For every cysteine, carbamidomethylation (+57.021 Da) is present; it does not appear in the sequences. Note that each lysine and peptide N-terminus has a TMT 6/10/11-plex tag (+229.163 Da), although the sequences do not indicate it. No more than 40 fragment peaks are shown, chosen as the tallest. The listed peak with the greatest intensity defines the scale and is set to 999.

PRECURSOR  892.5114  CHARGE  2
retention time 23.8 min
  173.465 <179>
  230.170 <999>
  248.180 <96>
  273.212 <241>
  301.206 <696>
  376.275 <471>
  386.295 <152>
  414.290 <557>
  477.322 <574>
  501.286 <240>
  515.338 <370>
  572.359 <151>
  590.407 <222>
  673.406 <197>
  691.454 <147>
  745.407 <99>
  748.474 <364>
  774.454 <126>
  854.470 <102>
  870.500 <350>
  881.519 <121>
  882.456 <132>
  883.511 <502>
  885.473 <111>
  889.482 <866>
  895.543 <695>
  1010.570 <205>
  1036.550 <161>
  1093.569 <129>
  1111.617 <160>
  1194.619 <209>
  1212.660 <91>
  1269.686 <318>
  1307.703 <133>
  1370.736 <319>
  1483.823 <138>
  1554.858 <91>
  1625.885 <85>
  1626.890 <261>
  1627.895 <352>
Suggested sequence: ALTGTTDFGTITK - 99%
Modifications: only the fixed ones | Molecular formula: C74[13C]8H136N16[15N]2O25 | Intensity explained: 81% | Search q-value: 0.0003 | Source protein: Probable acetate kinase (CTHT_0010030, G0S0H4) | Neutral mass: 1783.008 Da
Ions assigned: 376.275 = y1 | 477.322 = y2 | 590.407 = y3 | 691.454 = y4 | 748.474 = y5 | 895.543 = y6 | 1010.570 = y7 | 1111.617 = y8 | 1212.660 = y9 | 1269.686 = y10 | 1370.736 = y11 | 1483.823 = y12 | 301.206 = b1 | 414.290 = b2 | 515.338 = b3 | 572.359 = b4 | 673.406 = b5 | 774.454 = b6 | 889.482 = b7 | 1036.550 = b8 | 1093.569 = b9 | 1194.619 = b10 | 1307.703 = b11 | 273.212 = a1 | 386.295 = a2 | 883.511 = precursor-H2O^2+ | 230.170 = whole tag

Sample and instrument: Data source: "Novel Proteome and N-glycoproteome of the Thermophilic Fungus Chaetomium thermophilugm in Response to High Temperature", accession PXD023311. This sample is of Thermochaetoides thermophila origin. Recorded for this sample: strain: CGMCC 3.17990; material: mycelium; medium: CCM medium; time: 3 days growth; temperature: 30, 50 and 55 °C mixed in one TMT set; fraction: 12. The digesting enzyme was trypsin. Fragment spectra were generated by HCD and measured on Q Exactive Plus.